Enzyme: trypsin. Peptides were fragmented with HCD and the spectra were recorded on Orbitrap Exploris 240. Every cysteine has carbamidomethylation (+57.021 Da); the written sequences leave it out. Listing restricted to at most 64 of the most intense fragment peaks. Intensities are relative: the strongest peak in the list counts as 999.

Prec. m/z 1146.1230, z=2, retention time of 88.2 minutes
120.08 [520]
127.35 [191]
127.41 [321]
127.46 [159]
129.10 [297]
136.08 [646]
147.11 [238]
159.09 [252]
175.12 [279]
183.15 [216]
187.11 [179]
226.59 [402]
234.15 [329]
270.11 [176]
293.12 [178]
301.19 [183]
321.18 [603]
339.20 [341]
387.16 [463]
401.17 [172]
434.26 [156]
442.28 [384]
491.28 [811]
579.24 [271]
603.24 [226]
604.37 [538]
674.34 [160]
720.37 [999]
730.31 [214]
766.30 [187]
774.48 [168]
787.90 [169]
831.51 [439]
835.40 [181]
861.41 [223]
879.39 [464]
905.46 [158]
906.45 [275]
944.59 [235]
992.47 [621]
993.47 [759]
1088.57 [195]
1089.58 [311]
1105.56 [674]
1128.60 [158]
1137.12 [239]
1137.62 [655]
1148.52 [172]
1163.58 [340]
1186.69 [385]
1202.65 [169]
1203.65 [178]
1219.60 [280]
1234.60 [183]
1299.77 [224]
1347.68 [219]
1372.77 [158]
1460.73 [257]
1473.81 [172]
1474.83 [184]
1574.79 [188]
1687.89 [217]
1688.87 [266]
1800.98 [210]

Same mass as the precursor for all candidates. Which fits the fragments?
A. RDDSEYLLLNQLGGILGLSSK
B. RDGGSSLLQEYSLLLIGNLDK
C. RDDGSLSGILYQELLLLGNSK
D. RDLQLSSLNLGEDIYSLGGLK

A; RDDSEYLLLNQLGGILGLSSK. Matching b and y ions: 25 for A, 1 for B, 3 for C and 1 for D.

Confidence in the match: 99%
Peak labels: 147.11 is y(1), 234.15 is y(2), 321.18 is y(3), 434.26 is y(4), 491.28 is y(5), 604.37 is y(6), 774.48 is y(8), 831.51 is y(9), 944.59 is y(10), 1186.69 is y(12), 1299.77 is y(13), 387.16 is b(3), 603.24 is b(5), 766.30 is b(6), 879.39 is b(7), 992.47 is b(8), 1105.56 is b(9), 1219.60 is b(10), 1347.68 is b(11), 674.34 is b(11)²⁺, 1460.73 is b(12), 1574.79 is b(14), 787.90 is b(14)²⁺, 1687.89 is b(15), 1800.98 is b(16), 129.10 is y(1)-H2O, 1137.12 is parent-H2O²⁺, 1137.62 is parent-NH3²⁺, 293.12 is internal EY, 136.08 is imm Y